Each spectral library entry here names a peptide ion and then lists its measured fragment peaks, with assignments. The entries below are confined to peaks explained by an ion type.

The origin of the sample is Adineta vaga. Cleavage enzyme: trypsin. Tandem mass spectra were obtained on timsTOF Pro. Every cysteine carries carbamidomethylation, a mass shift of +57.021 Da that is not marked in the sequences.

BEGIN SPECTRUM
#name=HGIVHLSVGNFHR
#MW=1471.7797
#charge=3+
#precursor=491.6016
| mz | norm. int. | annotation |
| :--- | :--- | :--- |
| 290.1576 | 8 | b3-H2O |
| 295.1528 | 12 | y2-NH3 |
| 308.1715 | 25 | b3 |
| 329.1980 | 9 | b6^2 |
| 365.1936 | 7 | y6^2 |
| 407.2406 | 83 | b4 |
| 459.2531 | 6 | y3 |
| 516.3086 | 29 | a5 |
| 544.3013 | 45 | b5 |
| 556.2699 | 8 | y4-NH3 |
| 573.2903 | 16 | y4 |
| 613.2837 | 6 | y5-NH3 |
| 630.3099 | 99 | y5 |
| 657.3892 | 10 | b6 |
| 729.3807 | 24 | y6 |
| 798.3986 | 9 | y7-H2O |
| 799.3873 | 13 | y7-NH3 |
| 816.4094 | 100 | y7 |
| 929.4941 | 26 | y8 |
END SPECTRUM
Chance of being right: 0.99

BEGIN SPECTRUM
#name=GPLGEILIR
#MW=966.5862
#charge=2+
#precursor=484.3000
| mz | norm. int. | annotation |
| :--- | :--- | :--- |
| 240.1689 | 2 | a3 |
| 250.1548 | 1 | b3-H2O |
| 271.1759 | 1 | y2-NH3 |
| 300.1547 | 1 | internal LGE |
| 325.1853 | 1 | b4 |
| 401.2871 | 6 | y3 |
| 455.7907 | 6 | y8^2 |
| 475.7906 | 3 | p-NH3^2 |
| 514.3743 | 19 | y4 |
| 625.4025 | 1 | y5-H2O |
| 643.4141 | 10 | y5 |
| 682.4261 | 1 | y6-H2O |
| 683.4153 | 3 | y6-NH3 |
| 700.4359 | 100 | y6 |
| 795.5080 | 3 | y7-H2O |
| 813.5201 | 62 | y7 |
END SPECTRUM
Chance of being right: 0.99

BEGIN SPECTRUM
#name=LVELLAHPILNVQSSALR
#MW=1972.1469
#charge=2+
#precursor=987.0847
| mz | norm. int. | annotation |
| :--- | :--- | :--- |
| 342.2020 | 13 | b3 |
| 359.2437 | 8 | y3 |
| 427.2930 | 7 | a4 |
| 435.2739 | 6 | internal LLAH |
| 446.2784 | 4 | y4 |
| 455.2869 | 42 | b4 |
| 533.3062 | 6 | y5 |
| 540.3783 | 7 | a5 |
| 568.3708 | 27 | b5 |
| 599.3543 | 8 | y11^2 |
| 611.4119 | 12 | a6 |
| 639.4077 | 65 | b6 |
| 658.8765 | 6 | y12-H2O^2 |
| 659.3779 | 17 | y12-NH3^2 |
| 661.3617 | 16 | y6 |
| 667.8814 | 32 | y12^2 |
| 668.3836 | 38 | y12^2 M+1 |
| 703.4016 | 31 | y13^2 |
| 748.4703 | 50 | a7 |
| 759.9482 | 14 | y14^2 |
| 760.4407 | 19 | y7 |
| 776.4656 | 100 | b7 |
| 816.4839 | 23 | y15^2 |
| 881.0056 | 16 | y16^2 |
| 930.5392 | 10 | y17^2 |
| 1100.6458 | 8 | y10 |
| 1197.6976 | 96 | y11 |
| 1334.7552 | 29 | y12 |
| 1405.7837 | 11 | y13 |
END SPECTRUM
Chance of being right: 0.99

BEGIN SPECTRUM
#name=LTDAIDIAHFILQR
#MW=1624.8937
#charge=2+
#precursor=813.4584
| mz | norm. int. | annotation |
| :--- | :--- | :--- |
| 229.1186 | 6 | internal ID |
| 288.1218 | 4 | internal TDA |
| 303.1799 | 10 | y2 |
| 312.1524 | 8 | b3-H2O |
| 330.1658 | 19 | b3 |
| 373.2101 | 18 | a4 |
| 399.2361 | 7 | y3-NH3 |
| 401.2033 | 52 | b4 |
| 415.1818 | 4 | internal DAID |
| 416.2649 | 20 | y3 |
| 475.7502 | 4 | b9^2 |
| 486.2935 | 18 | a5 |
| 499.2985 | 4 | y8^2 |
| 514.2922 | 12 | b5 |
| 529.3497 | 21 | y4 |
| 556.8145 | 7 | y9^2 |
| 601.3195 | 7 | a6 |
| 611.3066 | 11 | b6-H2O |
| 613.3571 | 19 | y10^2 |
| 629.3148 | 52 | b6 |
| 640.3698 | 4 | y11-NH3^2 |
| 648.8734 | 21 | y11^2 |
| 649.3788 | 22 | y11^2 M+1 |
| 676.4152 | 63 | y5 |
| 697.8760 | 5 | y12-NH3^2 |
| 706.3899 | 21 | y12^2 |
| 706.8920 | 23 | y12^2 M+1 |
| 714.4039 | 9 | a7 |
| 724.3844 | 9 | b7-H2O |
| 742.4040 | 8 | b7 |
| 747.9144 | 14 | y13-H2O^2 |
| 756.9149 | 15 | y13^2 |
| 796.4453 | 11 | y6-NH3 |
| 804.4466 | 9 | p-H2O^2 |
| 804.9503 | 17 | p-NH3^2 |
| 884.5092 | 100 | y7 |
| 922.4952 | 8 | a9 |
| 950.4944 | 13 | b9 |
| 997.5961 | 34 | y8 |
| 1097.5641 | 6 | b10 |
| 1098.5742 | 7 | b10 M+1 |
| 1112.6196 | 66 | y9 |
| 1225.7092 | 21 | y10 |
END SPECTRUM
Chance of being right: 0.99

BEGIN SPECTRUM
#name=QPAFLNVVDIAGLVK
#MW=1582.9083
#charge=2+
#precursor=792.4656
| mz | norm. int. | annotation |
| :--- | :--- | :--- |
| 209.0914 | 2 | b2-NH3 |
| 280.1290 | 4 | b3-NH3 |
| 297.1551 | 3 | b3 |
| 357.1778 | 2 | internal DIAG |
| 416.2876 | 13 | y4 |
| 426.2129 | 3 | b4-H2O |
| 427.1987 | 27 | b4-NH3 |
| 429.2512 | 3 | internal PAFL |
| 444.2270 | 4 | b4 |
| 474.2730 | 2 | internal FLNV |
| 487.3234 | 11 | y5 |
| 539.2993 | 4 | b5-H2O |
| 540.2841 | 21 | b5-NH3 |
| 557.3081 | 2 | b5 |
| 600.4081 | 11 | y6 |
| 653.3444 | 3 | b6-H2O |
| 654.3280 | 10 | b6-NH3 |
| 671.3528 | 3 | b6 |
| 715.4344 | 21 | y7 |
| 728.4335 | 7 | y14^2 |
| 752.4116 | 3 | b7-H2O |
| 753.3921 | 23 | b7-NH3 |
| 783.4575 | 100 | p-H2O^2 |
| 814.5024 | 37 | y8 |
| 851.4707 | 2 | b8-H2O |
| 913.5726 | 21 | y9 |
| 966.5048 | 8 | b9-H2O |
| 1010.5901 | 4 | y10-NH3 |
| 1027.6143 | 31 | y10 |
| 1079.5825 | 2 | b10-H2O |
| 1123.6797 | 2 | y11-NH3 |
| 1140.7001 | 13 | y11 |
| 1150.6250 | 3 | b11-H2O |
| 1207.6415 | 6 | b12-H2O |
| 1287.7653 | 2 | y12 |
| 1288.7744 | 2 | y12 M+1 |
| 1320.7296 | 3 | b13-H2O |
END SPECTRUM
Chance of being right: 0.99